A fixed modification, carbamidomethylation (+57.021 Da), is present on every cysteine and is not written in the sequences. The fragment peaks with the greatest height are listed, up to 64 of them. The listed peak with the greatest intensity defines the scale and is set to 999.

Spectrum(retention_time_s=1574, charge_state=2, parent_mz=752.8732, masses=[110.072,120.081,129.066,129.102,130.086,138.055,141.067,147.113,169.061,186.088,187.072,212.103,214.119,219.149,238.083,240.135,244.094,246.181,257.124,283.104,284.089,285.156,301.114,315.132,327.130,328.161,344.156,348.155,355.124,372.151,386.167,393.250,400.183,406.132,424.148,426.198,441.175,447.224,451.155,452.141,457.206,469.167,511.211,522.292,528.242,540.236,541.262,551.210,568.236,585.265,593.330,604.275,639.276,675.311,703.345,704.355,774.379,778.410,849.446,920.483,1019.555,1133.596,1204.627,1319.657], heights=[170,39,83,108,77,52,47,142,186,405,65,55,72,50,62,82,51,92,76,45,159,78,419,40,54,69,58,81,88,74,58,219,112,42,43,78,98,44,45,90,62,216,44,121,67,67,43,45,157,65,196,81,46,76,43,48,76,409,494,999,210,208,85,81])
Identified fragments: y1 at 147.113, y2 at 246.181, y3 at 393.250, y4 at 522.292, y5 at 593.330, y7 at 778.410, y8 at 849.446, y9 at 920.483, y10 at 1019.555, y11 at 1133.596, y12 at 1204.627, y13 at 1319.657, b2 at 186.088, b3 at 301.114, b4 at 372.151, b6 at 585.265, y1-H2O at 129.102, y1-NH3 at 130.086, y6-NH3 at 704.355, b2-NH3 at 169.061, b3-H2O at 283.104, b3-NH3 at 284.089, b4-NH3 at 355.124, b5-NH3 at 469.167, b6-NH3 at 568.236, b7-NH3 at 639.276, a4 at 344.156, int. AG at 129.066, int. DA at 187.072, int. NV at 214.119, int. QD at 244.094, int. AGQ at 257.124, int. ANV at 285.156, int. QDA at 315.132, int. AAGQ at 328.161, int. AEF at 348.155, int. GQAE at 386.167, int. DANV at 400.183, int. AEFV at 447.224, immonium F at 120.081
Rank 1: GQDANVAAGQAEFVK
Conf.: near certain, 99%
Modifications: none; Theoretical neutral mass: 1503.7318 Da; Cleavages seen: 12 of 14; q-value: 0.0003; Protein match: Fructose-bisphosphate aldolase (M513_00518, A0A085MNM9); Residues: 366-380; Species: Trichuris suis; Order not shown by the fragments: G1-Q2, G9-Q10

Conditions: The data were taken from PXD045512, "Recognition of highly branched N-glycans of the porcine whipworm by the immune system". The biological source of the sample is Trichuris suis. The study characterises N-glycans of the porcine whipworm Trichuris suis and tests their recognition by lectins, C-reactive protein and infected pig sera using a natural glycan microarray. The deposited LC-MS/MS run is a proteomic identification of a selected SDS-PAGE gel band from worm material. The sample was digested using trypsin. For these measurements the instrument was Q Exactive.